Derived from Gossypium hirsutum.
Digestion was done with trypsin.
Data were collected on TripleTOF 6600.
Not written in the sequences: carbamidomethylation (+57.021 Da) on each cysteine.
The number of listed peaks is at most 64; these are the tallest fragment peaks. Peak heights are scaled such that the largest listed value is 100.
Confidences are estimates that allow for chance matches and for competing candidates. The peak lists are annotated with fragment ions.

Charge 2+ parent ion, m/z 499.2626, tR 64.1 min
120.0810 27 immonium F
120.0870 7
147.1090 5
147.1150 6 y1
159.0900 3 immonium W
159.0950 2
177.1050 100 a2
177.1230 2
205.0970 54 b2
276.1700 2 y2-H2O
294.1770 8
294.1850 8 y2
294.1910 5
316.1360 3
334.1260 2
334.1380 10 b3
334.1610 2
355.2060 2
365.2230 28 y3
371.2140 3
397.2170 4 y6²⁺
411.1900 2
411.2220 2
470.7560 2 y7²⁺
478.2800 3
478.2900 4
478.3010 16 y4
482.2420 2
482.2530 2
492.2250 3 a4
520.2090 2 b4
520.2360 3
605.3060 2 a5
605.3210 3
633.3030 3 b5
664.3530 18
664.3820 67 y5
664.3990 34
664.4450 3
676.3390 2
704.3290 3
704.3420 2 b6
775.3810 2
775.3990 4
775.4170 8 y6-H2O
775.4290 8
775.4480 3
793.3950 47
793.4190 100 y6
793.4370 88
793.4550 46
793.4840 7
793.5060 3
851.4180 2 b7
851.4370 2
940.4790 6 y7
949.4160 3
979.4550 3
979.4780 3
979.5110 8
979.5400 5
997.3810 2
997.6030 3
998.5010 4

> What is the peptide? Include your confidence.
GFEWIAFK
P(correct): 99%
Alternatives: none close

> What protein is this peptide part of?
Legumin B (LEGB, P09800), residues 452 to 459; it is shared, with other genes numbering 2.

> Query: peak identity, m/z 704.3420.
That peak, m/z 704.3420, is b6: the first 6 residues (GFEWIA), charge 1+.

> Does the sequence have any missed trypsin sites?
The peptide contains none.